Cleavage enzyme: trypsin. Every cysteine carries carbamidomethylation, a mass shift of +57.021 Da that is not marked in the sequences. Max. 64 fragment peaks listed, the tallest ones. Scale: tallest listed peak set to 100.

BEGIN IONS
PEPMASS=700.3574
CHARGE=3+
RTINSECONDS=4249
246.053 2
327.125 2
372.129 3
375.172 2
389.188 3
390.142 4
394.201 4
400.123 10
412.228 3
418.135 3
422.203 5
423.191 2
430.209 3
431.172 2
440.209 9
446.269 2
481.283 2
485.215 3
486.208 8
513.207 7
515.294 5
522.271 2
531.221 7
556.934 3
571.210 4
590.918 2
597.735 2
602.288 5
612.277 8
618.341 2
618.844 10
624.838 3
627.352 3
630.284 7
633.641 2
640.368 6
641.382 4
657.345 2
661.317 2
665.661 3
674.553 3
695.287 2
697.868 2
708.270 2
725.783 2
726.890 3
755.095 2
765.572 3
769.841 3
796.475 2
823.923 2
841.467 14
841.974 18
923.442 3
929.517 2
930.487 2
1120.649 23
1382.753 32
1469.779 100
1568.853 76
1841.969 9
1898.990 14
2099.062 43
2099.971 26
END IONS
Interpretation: EAGCIVSFDPNLRPPLWK (99%)
Theoretical neutral mass: 2098.0670 Da | Mass error: -7.9 ppm | Measured neutral mass: 2098.050 Da | Order not fixed by the main ion series: P10-L12, L16-K18
Fragment assignments: 327.125: int. DPN | 390.142: a4 | 400.123: b4-H2O | 418.135: b4 | 430.209: int. GCIV | 440.209: int. DPNL | 446.269: y3 | 481.283: int. PNLR | 513.207: b5-H2O | 531.221: b5 | 602.288: a6 | 612.277: b6-H2O | 618.341: y10²⁺ | 630.284: b6 | 640.368: y5 | 657.345: y17³⁺ | 726.890: y12-NH3²⁺ | 796.475: y6 | 841.467: y14²⁺ | 841.974: y14²⁺ iso1 | 1120.649: y9 | 1382.753: y11 | 1469.779: y12 | 1568.853: y13 | 1841.969: y15 | 1898.990: y16 | 2099.062: parent